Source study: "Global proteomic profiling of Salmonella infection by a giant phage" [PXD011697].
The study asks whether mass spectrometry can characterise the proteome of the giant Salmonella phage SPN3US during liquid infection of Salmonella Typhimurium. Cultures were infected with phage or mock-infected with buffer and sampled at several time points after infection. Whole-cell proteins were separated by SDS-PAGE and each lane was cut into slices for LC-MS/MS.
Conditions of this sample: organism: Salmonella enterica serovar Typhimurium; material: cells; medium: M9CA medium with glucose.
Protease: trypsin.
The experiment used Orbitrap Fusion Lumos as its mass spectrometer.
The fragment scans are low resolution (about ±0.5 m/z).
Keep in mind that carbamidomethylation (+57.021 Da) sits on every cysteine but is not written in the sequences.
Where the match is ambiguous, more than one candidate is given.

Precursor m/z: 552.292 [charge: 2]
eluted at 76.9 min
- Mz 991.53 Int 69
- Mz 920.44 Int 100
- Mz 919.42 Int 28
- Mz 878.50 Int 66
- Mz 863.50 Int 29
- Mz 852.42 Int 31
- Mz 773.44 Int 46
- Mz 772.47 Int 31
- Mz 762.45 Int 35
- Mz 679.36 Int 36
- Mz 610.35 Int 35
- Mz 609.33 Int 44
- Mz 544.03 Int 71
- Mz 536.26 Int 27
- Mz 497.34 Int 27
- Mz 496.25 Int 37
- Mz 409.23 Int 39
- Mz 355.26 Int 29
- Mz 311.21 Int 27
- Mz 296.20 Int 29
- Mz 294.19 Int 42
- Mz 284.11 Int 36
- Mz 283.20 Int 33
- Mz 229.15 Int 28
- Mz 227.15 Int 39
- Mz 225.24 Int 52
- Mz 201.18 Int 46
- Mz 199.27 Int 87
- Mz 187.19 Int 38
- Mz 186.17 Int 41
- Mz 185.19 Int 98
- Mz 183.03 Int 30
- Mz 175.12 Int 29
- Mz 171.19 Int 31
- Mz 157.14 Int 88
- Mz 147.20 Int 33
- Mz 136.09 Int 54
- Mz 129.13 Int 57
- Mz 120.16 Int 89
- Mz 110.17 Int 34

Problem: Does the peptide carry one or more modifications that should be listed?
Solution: Negative.

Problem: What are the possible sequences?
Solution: LAFYLSDFK (confident, 99%)

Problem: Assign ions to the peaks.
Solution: 147.20 y1; 294.19 y2; 409.23 y3; 496.25 y4; 609.33 y5; 772.47 y6; 919.42 y7; 185.19 b2; 129.13 y1-18; 296.20 y5-18^2; 157.14 a2; 120.16 F immonium; 136.09 Y immonium

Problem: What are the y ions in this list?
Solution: y1, y2, y3, y4, y5, y6 and y7.

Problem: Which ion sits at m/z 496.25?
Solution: The peak at m/z 496.25 comes from y4, that is, the last 4 residues (SDFK), charge 1+.